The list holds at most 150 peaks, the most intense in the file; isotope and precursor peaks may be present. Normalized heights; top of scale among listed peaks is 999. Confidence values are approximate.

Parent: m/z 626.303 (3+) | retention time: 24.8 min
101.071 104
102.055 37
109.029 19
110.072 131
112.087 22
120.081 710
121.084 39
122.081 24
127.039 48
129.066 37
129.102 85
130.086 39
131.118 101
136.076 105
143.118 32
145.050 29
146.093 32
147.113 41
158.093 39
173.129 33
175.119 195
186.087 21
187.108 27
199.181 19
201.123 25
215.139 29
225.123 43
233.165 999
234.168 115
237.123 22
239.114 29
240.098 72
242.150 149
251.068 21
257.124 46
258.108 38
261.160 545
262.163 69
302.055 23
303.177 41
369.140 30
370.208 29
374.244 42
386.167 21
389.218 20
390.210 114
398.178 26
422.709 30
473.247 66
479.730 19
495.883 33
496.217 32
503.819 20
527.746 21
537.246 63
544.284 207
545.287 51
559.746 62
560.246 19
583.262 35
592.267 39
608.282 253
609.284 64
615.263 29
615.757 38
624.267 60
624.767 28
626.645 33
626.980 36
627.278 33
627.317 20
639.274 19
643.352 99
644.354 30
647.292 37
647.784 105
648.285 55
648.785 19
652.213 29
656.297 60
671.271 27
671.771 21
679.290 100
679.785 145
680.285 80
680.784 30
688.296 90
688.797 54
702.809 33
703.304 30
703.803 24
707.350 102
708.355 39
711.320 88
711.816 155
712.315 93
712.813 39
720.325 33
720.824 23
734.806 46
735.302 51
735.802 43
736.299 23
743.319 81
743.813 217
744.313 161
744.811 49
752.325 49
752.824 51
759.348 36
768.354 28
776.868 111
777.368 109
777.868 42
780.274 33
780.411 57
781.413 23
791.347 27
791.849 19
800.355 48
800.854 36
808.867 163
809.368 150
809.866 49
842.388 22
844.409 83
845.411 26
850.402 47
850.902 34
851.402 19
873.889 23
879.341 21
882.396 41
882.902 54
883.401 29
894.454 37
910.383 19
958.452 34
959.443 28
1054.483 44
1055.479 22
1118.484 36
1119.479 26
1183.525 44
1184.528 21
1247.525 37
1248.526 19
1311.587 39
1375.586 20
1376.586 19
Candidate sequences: {"IFLQQQ[Deamidated]C[Carbamidomethyl]NHVAM[Oxidation]SQR": "98%"}
Modifications: deamidation on Q6, carbamidomethylation on C7 and oxidation on M12
Calculated monoisotopic mass: 1875.8720 Da
Share of listed intensity explained: 75%
Bonds covered: 14 of 14
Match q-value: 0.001
Peaks accounted for: 101.07 [immonium Q]; 110.07 [immonium H]; 112.09 [immonium R-NH3]; 120.08 [immonium F]; 121.08 [immonium F 13C]; 158.09 [y1-NH3]; 175.12 [y1]; 233.17 [a2]; 234.17 [a2 13C]; 242.15 [int(LQ)]; 257.12 [int(QQ)]; 258.11 [int(QQ[Deamidated])]; 261.16 [b2]; 262.16 [b2 13C]; 303.18 [y2]; 370.21 [int(LQQ)]; 374.24 [b3]; 386.17 [int(QQQ[Deamidated])]; 389.22 [int(FLQ)]; 390.21 [y3]; 422.71 [y7(2+)]; 473.25 [y4-CH4SO]; 479.73 [y8(2+)]; 527.75 [y9-CH4SO(2+)]; 537.25 [y4]; 544.28 [y5-CH4SO]; 545.29 [y5-CH4SO 13C]; 559.75 [y9(2+)]; 560.25 [y9(2+) 13C]; 592.27 [y10-CH4SO(2+)]; 608.28 [y5]; 609.28 [y5 13C]; 615.26 [y10-H2O(2+)]; 615.76 [y10-NH3(2+)]; 624.27 [y10(2+)]; 624.77 [y10(2+) 13C]; 643.35 [y6-CH4SO]; 644.35 [y6-CH4SO 13C]; 656.30 [y11-CH4SO(2+)]; 679.29 [y11-H2O(2+)]; 679.79 [y11-NH3(2+)]; 680.29 [y11-NH3(2+) 13C]; 680.78 [y11-NH3(2+) 13C2]; 688.30 [y11(2+)]; 688.80 [y11(2+) 13C]; 707.35 [y6]; 708.36 [y6 13C]; 720.33 [y12-CH4SO(2+)]; 720.82 [y12-CH4SO(2+) 13C]; 743.32 [y12-H2O(2+)]; 743.81 [y12-NH3(2+)]; 744.31 [y12-NH3(2+) 13C]; 744.81 [y12-NH3(2+) 13C2]; 752.33 [y12(2+)]; 752.82 [y12(2+) 13C]; 776.87 [y13-CH4SO(2+)]; 777.37 [y13-CH4SO(2+) 13C]; 777.87 [y13-CH4SO(2+) 13C2]; 780.41 [y7-CH4SO]; 781.41 [y7-CH4SO 13C]; 800.36 [y13-NH3(2+)]; 800.85 [y13-NH3(2+) 13C]; 808.87 [y13(2+)]; 809.37 [y13(2+) 13C]; 809.87 [y13(2+) 13C2]; 844.41 [y7]; 845.41 [y7 13C]; 850.40 [y14-CH4SO(2+)]; 850.90 [y14-CH4SO(2+) 13C]; 851.40 [y14-CH4SO(2+) 13C2]; 873.89 [y14-NH3(2+)]; 882.40 [y14(2+)]; 882.90 [y14(2+) 13C]; 883.40 [y14(2+) 13C2]; 894.45 [y8-CH4SO]; 958.45 [y8]; 1054.48 [y9-CH4SO]; 1055.48 [y9-CH4SO 13C]; 1118.48 [y9]; 1119.48 [y9 13C]; 1183.53 [y10-CH4SO]; 1184.53 [y10-CH4SO 13C]; 1247.53 [y10]; 1248.53 [y10 13C]; 1311.59 [y11-CH4SO]; 1375.59 [y11]; 1376.59 [y11 13C]

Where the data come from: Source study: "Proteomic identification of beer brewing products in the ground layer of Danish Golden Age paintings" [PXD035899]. Recorded for this sample: material: painting ground layer (canvas). Digestion enzyme: trypsin. Instrument and fragmentation method: Q Exactive HF, HCD.